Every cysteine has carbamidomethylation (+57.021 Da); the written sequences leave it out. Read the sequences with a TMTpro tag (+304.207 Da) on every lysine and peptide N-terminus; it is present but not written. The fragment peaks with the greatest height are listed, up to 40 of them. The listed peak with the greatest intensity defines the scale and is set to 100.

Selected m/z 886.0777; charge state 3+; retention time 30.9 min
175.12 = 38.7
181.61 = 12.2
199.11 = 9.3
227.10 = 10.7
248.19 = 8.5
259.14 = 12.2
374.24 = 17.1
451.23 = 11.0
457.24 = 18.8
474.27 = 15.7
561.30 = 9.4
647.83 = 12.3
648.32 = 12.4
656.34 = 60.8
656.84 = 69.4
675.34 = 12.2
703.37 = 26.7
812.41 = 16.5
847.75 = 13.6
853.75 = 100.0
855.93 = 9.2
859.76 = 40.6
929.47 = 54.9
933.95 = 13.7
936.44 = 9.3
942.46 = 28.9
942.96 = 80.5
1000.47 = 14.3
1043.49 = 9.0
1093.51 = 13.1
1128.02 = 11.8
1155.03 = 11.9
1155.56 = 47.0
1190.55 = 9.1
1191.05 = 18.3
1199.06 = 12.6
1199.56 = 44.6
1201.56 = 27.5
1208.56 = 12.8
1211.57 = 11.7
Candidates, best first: {"S(+79.97)WDSSSPVDRPEPEAASPTTR": "near certain, 99%"}
Formula: C103[13C]7H172N29[15N]2O43P
Theoretical neutral mass: 2655.2138 Da
Precursor mass error: -1.0 ppm
Explained intensity: 46%
Protein: Zinc finger C3HC-type protein 1 (ZC3HC1, Q86WB0)
Location: 354-374
Observed mass: 2655.211 Da
Order not shown by the fragments: S1-D3, S4-D9, P11-E12, P13-E14, P18-T20
Identified fragments:
175.12 = 38.7 "y1"
181.61 = 12.2 "?"
199.11 = 9.3 "?"
227.10 = 10.7 "?"
248.19 = 8.5 "?"
259.14 = 12.2 "y2-NH3"
374.24 = 17.1 "?"
451.23 = 11.0 "?"
457.24 = 18.8 "y4-NH3"
474.27 = 15.7 "y4"
561.30 = 9.4 "y5"
647.83 = 12.3 "y12-NH3++"
648.32 = 12.4 "y12-NH3++ isotope"
656.34 = 60.8 "y12++"
656.84 = 69.4 "y12++ isotope"
675.34 = 12.2 "b3-H3PO4"
703.37 = 26.7 "y7"
812.41 = 16.5 "?"
847.75 = 13.6 "?"
853.75 = 100.0 "?"
855.93 = 9.2 "?"
859.76 = 40.6 "?"
929.47 = 54.9 "y9"
933.95 = 13.7 "y18-NH3++"
936.44 = 9.3 "b6-H3PO4"
942.46 = 28.9 "y18++"
942.96 = 80.5 "?"
1000.47 = 14.3 "?"
1043.49 = 9.0 "?"
1093.51 = 13.1 "?"
1128.02 = 11.8 "?"
1155.03 = 11.9 "?"
1155.56 = 47.0 "y11"
1190.55 = 9.1 "?"
1191.05 = 18.3 "?"
1199.06 = 12.6 "?"
1199.56 = 44.6 "?"
1201.56 = 27.5 "?"
1208.56 = 12.8 "?"
1211.57 = 11.7 "?"

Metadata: Material from Homo sapiens was analysed. Recorded for this sample: strain: RPE1; material: cells; tmt mix: wild type and Cdh1 mutant, barasertib and untreated. Peptides were generated by digestion with trypsin. These are HCD spectra acquired on Orbitrap Eclipse.